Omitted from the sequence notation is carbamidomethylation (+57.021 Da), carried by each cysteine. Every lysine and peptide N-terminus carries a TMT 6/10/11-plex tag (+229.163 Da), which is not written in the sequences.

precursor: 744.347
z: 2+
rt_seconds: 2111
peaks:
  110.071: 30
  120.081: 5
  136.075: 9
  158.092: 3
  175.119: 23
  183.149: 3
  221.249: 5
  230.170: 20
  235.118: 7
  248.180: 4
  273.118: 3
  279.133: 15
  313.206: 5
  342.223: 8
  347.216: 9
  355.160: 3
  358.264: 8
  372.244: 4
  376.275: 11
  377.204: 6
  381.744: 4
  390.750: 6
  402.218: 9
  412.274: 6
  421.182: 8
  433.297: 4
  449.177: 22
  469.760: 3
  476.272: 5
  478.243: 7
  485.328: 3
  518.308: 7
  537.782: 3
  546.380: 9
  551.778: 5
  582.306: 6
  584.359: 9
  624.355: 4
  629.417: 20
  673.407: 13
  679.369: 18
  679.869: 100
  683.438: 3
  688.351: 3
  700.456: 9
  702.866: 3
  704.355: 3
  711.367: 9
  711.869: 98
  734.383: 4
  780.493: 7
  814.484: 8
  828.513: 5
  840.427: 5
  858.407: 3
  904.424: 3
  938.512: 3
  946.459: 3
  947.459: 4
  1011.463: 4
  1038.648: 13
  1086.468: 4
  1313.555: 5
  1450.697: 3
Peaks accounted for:
120.081  imm F
158.092  y1-NH3
175.119  y1
230.170  tag ion
273.118  y2-NH3
402.218  b2
1086.468  y9
1313.555  b10
Leading candidate: GDWSMSSFADR (60%)

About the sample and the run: Organism: Oceanidesulfovibrio marinus. Sample conditions: run type: fraction series; strain: CS1; material: cells. The proteins underwent trypsin digestion. The instrument in this experiment was Q Exactive Plus; ions were fragmented by HCD.